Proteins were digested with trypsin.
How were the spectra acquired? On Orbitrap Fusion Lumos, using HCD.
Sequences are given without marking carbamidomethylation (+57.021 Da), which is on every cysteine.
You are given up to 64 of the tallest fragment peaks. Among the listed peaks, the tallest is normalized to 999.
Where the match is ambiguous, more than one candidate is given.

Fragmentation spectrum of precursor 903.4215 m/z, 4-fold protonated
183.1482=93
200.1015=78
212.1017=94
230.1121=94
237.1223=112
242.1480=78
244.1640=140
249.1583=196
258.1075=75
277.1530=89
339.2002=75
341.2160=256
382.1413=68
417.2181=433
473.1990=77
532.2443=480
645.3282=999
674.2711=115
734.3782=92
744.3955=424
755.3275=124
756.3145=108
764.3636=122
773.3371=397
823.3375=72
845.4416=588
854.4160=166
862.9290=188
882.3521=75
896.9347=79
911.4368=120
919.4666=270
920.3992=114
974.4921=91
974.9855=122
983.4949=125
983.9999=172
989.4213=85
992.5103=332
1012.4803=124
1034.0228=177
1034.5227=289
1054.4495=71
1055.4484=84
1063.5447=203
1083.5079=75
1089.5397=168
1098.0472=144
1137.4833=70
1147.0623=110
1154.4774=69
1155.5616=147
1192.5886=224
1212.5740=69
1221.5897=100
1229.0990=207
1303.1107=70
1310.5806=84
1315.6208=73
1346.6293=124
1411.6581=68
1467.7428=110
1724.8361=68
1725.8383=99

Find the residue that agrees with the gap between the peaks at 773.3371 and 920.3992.
For a gap of 147.0621, the match is phenylalanine (F), with residue mass 147.0684.

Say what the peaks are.
417.22 -> y3 +QNR, 532.24 -> y4 +D, 645.33 -> y5 +I, 744.40 -> y6 +V, 845.44 -> y7 +T, 992.51 -> y8 +F, 1063.54 -> y9 +A, 1192.59 -> y10 +E, 1467.74 -> y12 +FK, 734.38 -> y12++, 1724.84 -> y14 +QE, 862.93 -> y14++, 919.47 -> y15++ +I, 983.49 -> y16++ +Q, 1034.02 -> y17++ +T, 1098.05 -> y18++ +Q, 1155.56 -> y19++ +D, 1229.10 -> y20++ +F, 200.10 -> b3 +AGA, 473.20 -> b6 +EGS, 674.27 -> b8 +SN, 773.34 -> b9 +V, 920.40 -> b10 +F, 1154.48 -> b12 +SM(ox), 974.49 -> y8-H2O, 854.42 -> y14-NH3++, 974.99 -> y16-NH3++, 1089.54 -> y18-NH3++, 755.33 -> b9-H2O, 756.31 -> b9-NH3, 989.42 -> b11-H2O, 212.10 -> internal-QT-H2O, 230.11 -> internal-QT, 242.15 -> internal-QI, 258.11 -> internal-QE, 382.14 -> internal-FSM(ox), 984.00 -> y16++ isotope, 1034.52 -> y17++ isotope, 1725.84 -> y14 isotope

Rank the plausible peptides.
AGAEGSSNVFSM(ox)FDQTQIQEFKEAFTVIDQNR (prob. 0.99)